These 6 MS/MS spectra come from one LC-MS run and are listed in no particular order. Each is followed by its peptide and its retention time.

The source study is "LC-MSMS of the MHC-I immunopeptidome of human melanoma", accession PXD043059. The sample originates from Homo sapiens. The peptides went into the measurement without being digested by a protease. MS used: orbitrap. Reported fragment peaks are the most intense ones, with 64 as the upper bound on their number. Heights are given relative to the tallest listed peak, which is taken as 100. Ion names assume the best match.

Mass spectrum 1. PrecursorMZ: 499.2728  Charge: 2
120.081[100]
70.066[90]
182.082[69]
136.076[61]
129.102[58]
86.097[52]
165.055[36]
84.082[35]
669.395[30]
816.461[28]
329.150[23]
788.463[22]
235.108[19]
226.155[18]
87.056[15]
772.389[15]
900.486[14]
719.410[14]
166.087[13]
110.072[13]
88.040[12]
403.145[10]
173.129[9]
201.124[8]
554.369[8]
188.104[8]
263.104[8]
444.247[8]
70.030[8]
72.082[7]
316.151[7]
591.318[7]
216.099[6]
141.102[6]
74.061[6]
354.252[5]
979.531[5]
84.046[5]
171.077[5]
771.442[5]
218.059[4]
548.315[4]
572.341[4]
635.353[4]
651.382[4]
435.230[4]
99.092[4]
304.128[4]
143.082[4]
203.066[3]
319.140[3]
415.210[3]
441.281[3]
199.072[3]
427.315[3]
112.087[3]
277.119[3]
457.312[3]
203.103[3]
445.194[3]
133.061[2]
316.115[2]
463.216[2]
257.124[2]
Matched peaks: y(1)+ 182.082, y(2)+ 329.150, y(6)+ 772.389, y(7)+ 900.486, b(2)+ 226.155, b(3)+ 354.252, b(4)+ 441.281, b(5)+ 554.369, b(6)+ 669.395, b(7)+ 816.461, b(6)-H2O+ 651.382, a(7)+ 788.463, internal SL-CO 173.129, internal SL 201.124, internal DF-CO 235.108, internal DF 263.104, internal SLD 316.151, internal KSLD 444.247, internal KKSL 457.312, internal SLDF 463.216, imm. P 70.066, imm. K-NH3 84.082, imm. L/I 86.097, imm. D 88.040, imm. F 120.081, imm. Y 136.076
Best hit: PKKSLDFY (almost certain)
Elution time: 46.1 minutes

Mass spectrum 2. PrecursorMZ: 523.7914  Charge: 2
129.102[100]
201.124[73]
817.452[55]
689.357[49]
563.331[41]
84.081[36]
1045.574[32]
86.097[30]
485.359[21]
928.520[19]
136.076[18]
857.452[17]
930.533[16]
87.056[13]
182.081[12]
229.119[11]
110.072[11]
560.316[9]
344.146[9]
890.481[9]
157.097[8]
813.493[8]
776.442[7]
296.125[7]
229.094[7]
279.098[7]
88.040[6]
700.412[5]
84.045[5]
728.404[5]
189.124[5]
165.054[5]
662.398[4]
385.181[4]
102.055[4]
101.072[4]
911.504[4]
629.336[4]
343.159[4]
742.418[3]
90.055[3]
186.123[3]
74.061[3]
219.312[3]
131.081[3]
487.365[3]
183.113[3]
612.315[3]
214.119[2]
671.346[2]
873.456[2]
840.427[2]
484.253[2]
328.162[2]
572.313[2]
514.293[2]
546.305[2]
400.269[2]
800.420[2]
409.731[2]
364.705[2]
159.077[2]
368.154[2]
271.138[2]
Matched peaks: y(1)+ 182.081, y(4)+ 563.331, y(5)+ 662.398, y(6)+ 776.442, y(7)+ 890.481, b(2)+ 157.097, b(3)+ 271.138, b(4)+ 385.181, b(5)+ 484.253, y(4)-NH3+ 546.305, y(7)-NH3+ 873.456, b(4)-NH3+ 368.154, a(2)+ 129.102, internal VNN 328.162, imm. K-NH3 84.081, imm. N 87.056, imm. Y 136.076
Best hit: GVNNVPKRY (almost certain)
Elution time: 29.0 minutes

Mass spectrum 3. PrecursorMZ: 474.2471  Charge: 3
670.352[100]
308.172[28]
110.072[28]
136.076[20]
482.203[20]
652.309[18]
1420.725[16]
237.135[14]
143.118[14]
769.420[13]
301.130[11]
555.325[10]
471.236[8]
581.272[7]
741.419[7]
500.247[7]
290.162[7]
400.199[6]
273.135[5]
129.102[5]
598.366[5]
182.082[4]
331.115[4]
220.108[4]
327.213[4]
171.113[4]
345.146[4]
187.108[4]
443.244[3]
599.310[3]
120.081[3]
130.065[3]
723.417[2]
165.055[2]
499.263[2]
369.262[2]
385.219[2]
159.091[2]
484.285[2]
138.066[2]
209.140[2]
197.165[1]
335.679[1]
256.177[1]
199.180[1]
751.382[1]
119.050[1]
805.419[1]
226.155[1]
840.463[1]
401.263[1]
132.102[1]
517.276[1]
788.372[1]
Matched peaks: y(1)+ 182.082, y(2)+ 345.146, y(3)+ 482.203, y(4)+ 581.272, y(5)+ 652.309, y(6)+ 751.382, b(2)+ 171.113, b(3)+ 327.213, b(5)+ 555.325, b(6)+ 670.352, b(6)++ 335.679, b(7)+ 769.420, b(7)++ 385.219, b(8)+ 840.463, a(2)+ 143.118, precursor+ 1420.725, internal VH-CO 209.140, internal VH 237.135, internal VR 256.177, internal HY-CO 273.135, internal HY 301.130, internal AVH 308.172, internal VRL 369.262, internal VHY 400.199, internal AVHY 471.236, internal VRLD 484.285, internal RLDD 500.247, imm. H 110.072, imm. Y 136.076
Best hit: AVRLDDVAVHYY (almost certain)
Elution time: 67.7 minutes

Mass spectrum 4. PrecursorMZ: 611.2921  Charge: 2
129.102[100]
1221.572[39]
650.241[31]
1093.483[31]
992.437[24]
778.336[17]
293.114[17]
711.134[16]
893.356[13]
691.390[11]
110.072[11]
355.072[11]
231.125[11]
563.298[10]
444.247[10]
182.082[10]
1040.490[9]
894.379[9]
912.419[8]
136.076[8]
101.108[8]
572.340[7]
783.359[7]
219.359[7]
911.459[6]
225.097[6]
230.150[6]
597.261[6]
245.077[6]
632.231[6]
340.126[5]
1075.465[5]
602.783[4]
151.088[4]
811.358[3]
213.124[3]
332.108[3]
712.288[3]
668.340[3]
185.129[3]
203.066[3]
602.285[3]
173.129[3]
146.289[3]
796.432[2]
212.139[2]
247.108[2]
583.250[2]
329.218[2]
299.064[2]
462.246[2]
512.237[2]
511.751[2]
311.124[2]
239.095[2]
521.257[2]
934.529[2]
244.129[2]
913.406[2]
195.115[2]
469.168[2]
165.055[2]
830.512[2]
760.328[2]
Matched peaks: y(1)+ 182.082, y(2)+ 311.124, y(5)+ 650.241, y(6)+ 778.336, y(7)+ 893.356, y(8)+ 992.437, y(9)+ 1093.483, b(2)+ 230.150, b(3)+ 329.218, b(4)+ 444.247, b(5)+ 572.340, b(7)+ 796.432, b(8)+ 911.459, b(9)+ 1040.490, y(2)-H2O+ 293.114, y(5)-H2O+ 632.231, y(6)-H2O+ 760.328, y(9)-H2O+ 1075.465, b(2)-H2O+ 212.139, b(2)-NH3+ 213.124, b(6)-H2O+ 691.390, b(9)-H2O++ 511.751, b(9)-NH3++ 512.237, a(1)+ 101.108, precursor-H2O++ 602.285, precursor-NH3++ 602.783, precursor+ 1221.572, internal SD 203.066, internal HS 225.097, internal DK 244.129, internal DE 245.077, internal SDE 332.108, internal HSD 340.126, internal HSDE 469.168, imm. H 110.072, imm. Y 136.076
Best hit: KTVDKHSDEY (almost certain)
Elution time: 15.6 minutes

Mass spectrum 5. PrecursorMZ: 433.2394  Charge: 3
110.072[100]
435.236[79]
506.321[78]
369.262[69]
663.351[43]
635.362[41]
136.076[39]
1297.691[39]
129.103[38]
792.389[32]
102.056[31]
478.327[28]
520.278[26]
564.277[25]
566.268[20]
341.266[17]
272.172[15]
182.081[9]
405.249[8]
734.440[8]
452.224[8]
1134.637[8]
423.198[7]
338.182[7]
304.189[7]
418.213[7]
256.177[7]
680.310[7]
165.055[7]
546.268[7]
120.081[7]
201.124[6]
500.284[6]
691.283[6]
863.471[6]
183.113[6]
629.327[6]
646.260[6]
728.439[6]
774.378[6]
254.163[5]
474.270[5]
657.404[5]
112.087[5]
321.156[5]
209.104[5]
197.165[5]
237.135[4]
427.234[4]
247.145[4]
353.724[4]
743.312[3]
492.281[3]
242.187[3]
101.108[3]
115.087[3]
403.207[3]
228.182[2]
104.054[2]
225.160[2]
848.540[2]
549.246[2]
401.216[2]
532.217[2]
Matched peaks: y(1)+ 182.081, y(2)+ 338.182, y(3)+ 435.236, y(4)+ 564.277, y(5)+ 663.351, y(6)+ 792.389, b(2)+ 256.177, b(3)+ 369.262, b(4)+ 506.321, b(5)+ 635.362, b(6)+ 734.440, b(7)+ 863.471, y(2)-NH3+ 321.156, y(3)-NH3+ 418.213, y(4)-H2O+ 546.268, y(6)-H2O+ 774.378, a(2)+ 228.182, a(3)+ 341.266, a(4)+ 478.327, precursor-H2O+++ 427.234, internal PR 254.163, imm. E 102.056, imm. H 110.072, imm. R-NH3 112.087, imm. Y 136.076
Best hit: RVLHEVEPRY (almost certain)
Elution time: 36.6 minutes

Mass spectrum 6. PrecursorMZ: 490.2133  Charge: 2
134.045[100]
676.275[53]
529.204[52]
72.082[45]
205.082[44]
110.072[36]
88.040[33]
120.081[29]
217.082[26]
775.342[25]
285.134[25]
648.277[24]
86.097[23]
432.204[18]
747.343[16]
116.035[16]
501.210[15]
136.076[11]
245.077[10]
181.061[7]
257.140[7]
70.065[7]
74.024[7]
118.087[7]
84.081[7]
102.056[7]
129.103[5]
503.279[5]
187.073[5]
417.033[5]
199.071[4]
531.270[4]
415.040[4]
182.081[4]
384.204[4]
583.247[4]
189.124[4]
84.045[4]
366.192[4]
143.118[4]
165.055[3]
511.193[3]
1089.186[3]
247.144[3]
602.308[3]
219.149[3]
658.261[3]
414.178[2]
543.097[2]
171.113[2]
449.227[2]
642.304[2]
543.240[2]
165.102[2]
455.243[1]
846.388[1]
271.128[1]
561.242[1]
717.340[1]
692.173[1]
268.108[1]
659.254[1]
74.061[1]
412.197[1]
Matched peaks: y(1)+ 134.045, y(2)+ 205.082, b(2)+ 245.077, b(4)+ 529.204, b(5)+ 676.275, b(6)+ 775.342, b(7)+ 846.388, y(1)-H2O+ 116.035, y(2)-H2O+ 187.073, y(6)-H2O+ 717.340, b(4)-H2O+ 511.193, b(5)-H2O+ 658.261, a(1)+ 88.040, a(2)+ 217.082, a(4)+ 501.210, a(5)+ 648.277, a(6)+ 747.343, internal VA-CO 143.118, internal VA 171.113, internal FV-CO 219.149, internal FV 247.144, internal FH-CO 257.140, internal FH 285.134, internal HFV 384.204, internal EFH 414.178, internal FHF 432.204, internal HFVA 455.243, internal FHFV 531.270, imm. V 72.082, imm. E-H2O 84.045, imm. E 102.056, imm. H 110.072, imm. F 120.081
Best hit: DEFHFVAD (almost certain)
Elution time: 69.3 minutes